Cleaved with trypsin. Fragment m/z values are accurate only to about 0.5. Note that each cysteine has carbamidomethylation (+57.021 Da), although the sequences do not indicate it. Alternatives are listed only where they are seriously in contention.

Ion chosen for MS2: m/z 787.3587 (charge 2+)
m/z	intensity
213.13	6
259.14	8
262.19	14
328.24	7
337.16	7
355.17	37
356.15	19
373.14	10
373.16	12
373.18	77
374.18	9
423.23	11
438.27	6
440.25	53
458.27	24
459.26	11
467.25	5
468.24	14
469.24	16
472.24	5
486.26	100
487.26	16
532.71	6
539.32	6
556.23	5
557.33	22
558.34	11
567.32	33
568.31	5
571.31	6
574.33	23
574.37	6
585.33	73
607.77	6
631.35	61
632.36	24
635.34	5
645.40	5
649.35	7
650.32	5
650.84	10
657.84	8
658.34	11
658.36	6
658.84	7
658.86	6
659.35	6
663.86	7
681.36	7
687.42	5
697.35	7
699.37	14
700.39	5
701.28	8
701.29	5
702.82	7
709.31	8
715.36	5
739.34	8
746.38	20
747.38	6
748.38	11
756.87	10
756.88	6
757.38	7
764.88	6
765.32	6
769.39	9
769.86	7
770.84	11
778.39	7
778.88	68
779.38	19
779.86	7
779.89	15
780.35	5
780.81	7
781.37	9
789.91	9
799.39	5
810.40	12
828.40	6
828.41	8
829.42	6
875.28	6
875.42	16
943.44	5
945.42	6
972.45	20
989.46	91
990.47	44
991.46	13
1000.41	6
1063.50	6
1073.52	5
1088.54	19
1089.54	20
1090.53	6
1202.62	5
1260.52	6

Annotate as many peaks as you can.
m/z 262.19: y2
m/z 574.33: y5
m/z 631.35: y6
m/z 746.38: y7
m/z 875.42: y8
m/z 438.27: y8^2
m/z 989.46: y9
m/z 1088.54: y10
m/z 658.34: y12^2
m/z 259.14: b2
m/z 373.18: b3
m/z 486.26: b4
m/z 585.33: b5
m/z 699.37: b6
m/z 828.41: b7
m/z 943.44: b8
m/z 1000.41: b9
m/z 556.23: y5-H2O
m/z 355.17: b3-H2O
m/z 468.24: b4-H2O
m/z 469.24: b4-NH3
m/z 567.32: b5-H2O
m/z 681.36: b6-H2O
m/z 810.40: b7-H2O
m/z 458.27: a4
m/z 557.33: a5 or y5-NH3
m/z 972.45: y9-NH3 or a9
m/z 778.39: p-H2O^2
m/z 374.18: b3 isotope
m/z 487.26: b4 isotope
m/z 632.36: y6 isotope
m/z 700.39: b6 isotope
m/z 747.38: y7 isotope
m/z 990.47: y9 isotope

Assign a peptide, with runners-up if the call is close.
  EENIVNEDGPNTSR 0.99

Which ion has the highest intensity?
The identity of the m/z 486.26 peak is b4: the first 4 residues (EENI), charge 1+.

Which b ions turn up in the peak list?
b2, b3, b4, b5, b6, b7, b8 and b9.

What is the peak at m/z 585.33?
m/z 585.33, ion b5, the first 5 residues (EENIV), charge 1+.